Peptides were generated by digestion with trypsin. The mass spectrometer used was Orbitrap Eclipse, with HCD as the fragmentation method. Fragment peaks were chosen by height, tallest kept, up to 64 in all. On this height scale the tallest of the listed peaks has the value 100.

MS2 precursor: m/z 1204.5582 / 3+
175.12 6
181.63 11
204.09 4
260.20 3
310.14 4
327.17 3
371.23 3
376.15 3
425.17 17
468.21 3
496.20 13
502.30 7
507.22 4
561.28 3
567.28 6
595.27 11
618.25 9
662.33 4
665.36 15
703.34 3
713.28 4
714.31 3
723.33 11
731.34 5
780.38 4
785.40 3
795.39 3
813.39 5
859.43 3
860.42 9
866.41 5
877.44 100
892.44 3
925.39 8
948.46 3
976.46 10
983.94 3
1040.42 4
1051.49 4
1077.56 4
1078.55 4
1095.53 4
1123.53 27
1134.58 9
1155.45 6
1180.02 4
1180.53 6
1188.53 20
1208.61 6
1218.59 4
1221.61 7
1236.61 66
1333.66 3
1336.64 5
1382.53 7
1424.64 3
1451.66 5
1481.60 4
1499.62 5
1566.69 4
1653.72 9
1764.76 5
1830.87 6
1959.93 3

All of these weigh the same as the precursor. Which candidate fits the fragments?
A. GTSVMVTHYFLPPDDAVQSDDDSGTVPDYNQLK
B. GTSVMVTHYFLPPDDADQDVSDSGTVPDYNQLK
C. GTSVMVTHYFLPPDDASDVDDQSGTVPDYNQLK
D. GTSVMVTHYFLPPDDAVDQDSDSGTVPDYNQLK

The answer is A, GTSVMVTHYFLPPDDAVQSDDDSGTVPDYNQLK. Per candidate, the matched b and y ions number 20 for A, 16 for B, 15 for C and 17 for D.

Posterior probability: 99%
Fragment matches:
y2	260.20
y4	502.30
y5	665.36
y6	780.38
y7	877.44
y9	1077.56
y10	1134.58
y11	1221.61
y12	1336.64
y13	1451.66
y14	1566.69
y15	1653.72
y22^2	1188.53
b8	813.39
b9	976.46
b10	1123.53
b11	1236.61
b12	1333.66
b16^2	866.41
b17	1830.87
y3-NH3	371.23
y7-H2O	859.43
y7-NH3	860.42
y16-NH3	1764.76
y22-NH3^2	1180.02
b4-H2O	327.17
b8-H2O	795.39
b11-H2O	1218.59
a8	785.40
a9	948.46
a10	1095.53
a11	1208.61
internal PPD	310.14
internal PDY	376.15
internal PPDD	425.17
internal PPDDA	496.20
internal HYFL	561.28
internal PPDDAV	595.27
internal PDYNQ	618.25
internal PDYNQL	731.34
y22-NH3^2 M+1	1180.53